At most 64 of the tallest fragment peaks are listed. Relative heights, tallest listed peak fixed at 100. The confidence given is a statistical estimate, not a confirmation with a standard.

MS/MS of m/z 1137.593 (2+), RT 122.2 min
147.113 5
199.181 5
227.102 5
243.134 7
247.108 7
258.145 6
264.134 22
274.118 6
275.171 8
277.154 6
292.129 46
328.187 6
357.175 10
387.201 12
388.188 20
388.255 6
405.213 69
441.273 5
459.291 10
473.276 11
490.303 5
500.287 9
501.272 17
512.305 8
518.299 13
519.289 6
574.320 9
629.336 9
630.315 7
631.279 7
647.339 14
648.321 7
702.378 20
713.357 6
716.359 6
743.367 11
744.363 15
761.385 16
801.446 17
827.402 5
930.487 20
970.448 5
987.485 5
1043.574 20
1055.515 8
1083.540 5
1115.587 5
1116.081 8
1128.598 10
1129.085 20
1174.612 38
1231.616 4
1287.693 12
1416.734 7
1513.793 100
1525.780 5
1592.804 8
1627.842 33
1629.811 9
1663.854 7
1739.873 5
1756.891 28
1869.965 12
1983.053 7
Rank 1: QYLIENPEIMLEVQDALQK
Confidence: tentative
Other contenders: QYLLENPEIMLEVQDALQK, tentative
The sequence fits with Ile and with Leu.
Labelled peaks, taking the likeliest candidate: 147.113 y1 | 227.102 internal-PE | 243.134 internal-IE | 258.145 y2-NH3 | 264.134 a2 | 274.118 b2-H2O | 275.171 y2 | 277.154 internal-YL | 292.129 b2 | 357.175 internal-IEN | 387.201 b3-H2O | 388.188 b3-NH3 | 388.255 y3 | 405.213 b3 | 459.291 y4 | 490.303 a4 | 500.287 b4-H2O | 501.272 b4-NH3 | 518.299 b4 | 574.320 y5 | 629.336 b5-H2O | 630.315 b5-NH3 | 647.339 b5 | 702.378 y6 | 713.357 internal-PEIMLE | 743.367 b6-H2O | 744.363 b6-NH3 | 761.385 b6 | 801.446 y7 | 930.487 y8 | 970.448 b8-NH3 | 987.485 b8 | 1043.574 y9 | 1083.540 b9-NH3 | 1128.598 parent-H2O^2+ | 1129.085 parent-NH3^2+ | 1174.612 y10 | 1231.616 b10 | 1287.693 y11 | 1416.734 y12 | 1513.793 y13 | 1627.842 y14 | 1739.873 y15-NH3 | 1756.891 y15 | 1869.965 y16 | 1983.053 y17

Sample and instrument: Cleaved with trypsin. Mass spectrometer Orbitrap Exploris 480, fragmentation HCD.